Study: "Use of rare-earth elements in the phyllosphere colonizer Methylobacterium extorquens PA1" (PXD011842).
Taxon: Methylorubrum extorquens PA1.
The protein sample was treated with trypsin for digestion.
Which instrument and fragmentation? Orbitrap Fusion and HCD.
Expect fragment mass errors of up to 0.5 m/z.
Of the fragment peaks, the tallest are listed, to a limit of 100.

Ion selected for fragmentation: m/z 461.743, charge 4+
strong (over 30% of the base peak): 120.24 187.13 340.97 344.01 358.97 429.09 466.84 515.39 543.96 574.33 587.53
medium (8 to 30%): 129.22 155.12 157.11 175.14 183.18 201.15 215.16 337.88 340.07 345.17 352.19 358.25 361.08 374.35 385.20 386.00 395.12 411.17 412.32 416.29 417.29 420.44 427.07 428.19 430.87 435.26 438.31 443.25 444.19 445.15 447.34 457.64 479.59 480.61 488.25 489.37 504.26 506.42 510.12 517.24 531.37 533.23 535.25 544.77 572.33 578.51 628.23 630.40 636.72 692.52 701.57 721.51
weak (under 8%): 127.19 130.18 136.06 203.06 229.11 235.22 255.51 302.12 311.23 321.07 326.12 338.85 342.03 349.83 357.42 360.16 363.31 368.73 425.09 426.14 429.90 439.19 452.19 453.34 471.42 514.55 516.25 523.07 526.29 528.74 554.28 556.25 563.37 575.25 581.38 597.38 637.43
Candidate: TLEVEVSGPGSGRESALR
Posterior probability: 0.99
Lower-ranked matches: n/a
Monoisotopic mass: 1842.9436 Da
Matched intensity: 36%
Backbone bonds with an ion: 9 of 17
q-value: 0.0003
Organism: Methylorubrum extorquens
Observed mass: 1842.943 Da
Marked peaks: 157.11 is y1-18, 175.14 is y1, 187.13 is a2, 215.16 is b2, 344.01 is y10^3 or b3, 443.25 is b4, 466.84 is y9^2, 515.39 is y10^2, 528.74 is b11^2, 543.96 is y11^2, 554.28 is b5-18, 572.33 is b5, 587.53 is y12^2, 701.57 is y14^2